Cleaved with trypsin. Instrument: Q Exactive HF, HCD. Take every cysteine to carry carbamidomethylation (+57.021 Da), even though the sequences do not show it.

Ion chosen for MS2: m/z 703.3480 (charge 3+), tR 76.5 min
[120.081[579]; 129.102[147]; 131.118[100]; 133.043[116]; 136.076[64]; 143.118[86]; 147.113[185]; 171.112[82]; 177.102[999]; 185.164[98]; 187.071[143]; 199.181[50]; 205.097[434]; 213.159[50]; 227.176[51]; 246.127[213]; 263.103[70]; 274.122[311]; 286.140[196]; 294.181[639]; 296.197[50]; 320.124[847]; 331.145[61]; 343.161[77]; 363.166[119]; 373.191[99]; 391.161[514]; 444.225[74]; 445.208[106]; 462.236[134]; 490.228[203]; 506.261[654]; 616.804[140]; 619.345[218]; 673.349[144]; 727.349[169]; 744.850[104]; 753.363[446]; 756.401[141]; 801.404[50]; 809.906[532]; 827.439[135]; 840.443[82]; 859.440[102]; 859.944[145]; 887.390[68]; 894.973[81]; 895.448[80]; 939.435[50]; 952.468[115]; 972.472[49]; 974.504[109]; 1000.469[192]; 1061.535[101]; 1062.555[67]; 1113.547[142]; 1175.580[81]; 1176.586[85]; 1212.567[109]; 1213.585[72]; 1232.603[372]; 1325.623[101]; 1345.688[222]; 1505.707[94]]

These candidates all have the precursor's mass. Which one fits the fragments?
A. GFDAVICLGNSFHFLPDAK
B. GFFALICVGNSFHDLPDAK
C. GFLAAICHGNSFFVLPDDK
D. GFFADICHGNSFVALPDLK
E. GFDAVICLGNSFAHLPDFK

E - GFDAVICLGNSFAHLPDFK.

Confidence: confident, 99%
Peaks accounted for:
ion	m/z
imm(F)	120.081
y1-H2O	129.102
imm(C(cam))	133.043
AV-CO internal	143.118
y1	147.113
AV internal	171.112
a2	177.102
VI-CO internal	185.164
DA internal	187.071
b2	205.097
VI internal	213.159
IC-CO internal	246.127
FD internal	263.103
IC internal	274.122
DAV internal	286.140
y2	294.181
b3	320.124
CLG internal	331.145
a4	363.166
VIC internal	373.191
b4	391.161
AVIC internal	444.225
a5	462.236
b5	490.228
y4	506.261
y11++	616.804
y5	619.345
y12++	673.349
y13-NH3++	744.850
y13++	753.363
y6	756.401
y14++	809.906
y7	827.439
y15++	859.440
y15++ 13C	859.944
y17++	952.468
y8	974.504
y9	1061.535
y10	1175.580
y10 13C	1176.586
y11	1232.603
y12	1345.688
y13	1505.707